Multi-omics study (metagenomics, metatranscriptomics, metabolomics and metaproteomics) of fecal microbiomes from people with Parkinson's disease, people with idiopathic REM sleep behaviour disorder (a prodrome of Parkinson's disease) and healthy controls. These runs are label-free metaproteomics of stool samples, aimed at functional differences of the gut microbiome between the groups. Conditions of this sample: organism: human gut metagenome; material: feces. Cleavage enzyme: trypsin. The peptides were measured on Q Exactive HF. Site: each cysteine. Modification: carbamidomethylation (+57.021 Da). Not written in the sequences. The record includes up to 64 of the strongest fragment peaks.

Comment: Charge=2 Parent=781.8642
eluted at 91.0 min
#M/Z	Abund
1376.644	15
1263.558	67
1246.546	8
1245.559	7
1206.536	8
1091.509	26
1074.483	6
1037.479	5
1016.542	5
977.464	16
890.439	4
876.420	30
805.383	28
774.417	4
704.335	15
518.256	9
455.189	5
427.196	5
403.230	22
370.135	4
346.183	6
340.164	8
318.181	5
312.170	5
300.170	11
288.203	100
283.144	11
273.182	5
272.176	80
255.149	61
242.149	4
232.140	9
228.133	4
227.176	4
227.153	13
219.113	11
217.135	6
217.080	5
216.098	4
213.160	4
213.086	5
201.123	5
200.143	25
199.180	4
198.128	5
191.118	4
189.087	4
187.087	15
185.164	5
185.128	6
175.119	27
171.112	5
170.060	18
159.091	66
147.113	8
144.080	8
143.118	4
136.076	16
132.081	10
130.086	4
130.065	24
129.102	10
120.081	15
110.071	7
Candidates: {"WLGDNTATWDDLR": "secure, 99%"}
Modifications: none
Elemental formula: C69H99N19O23
Theoretical neutral mass: 1561.7161 Da
Share of listed intensity explained: 58%
Backbone bonds with an ion: 12 of 12
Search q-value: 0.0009
Observed mass: 1561.714 Da
Matched peaks:
y2 288.203
a2 272.176
y11 1263.558
W immonium 159.091
y7 876.420
y6 805.383
y1 175.119
y9 1091.509
y3 403.230
y8 977.464
y12 1376.644
y5 704.335
b2 300.170
y4 518.256
y10 1206.536
y11-H2O 1245.559
y9-NH3 1074.483
internal-LG 171.112
internal-LG-CO 143.118
internal-NT 216.098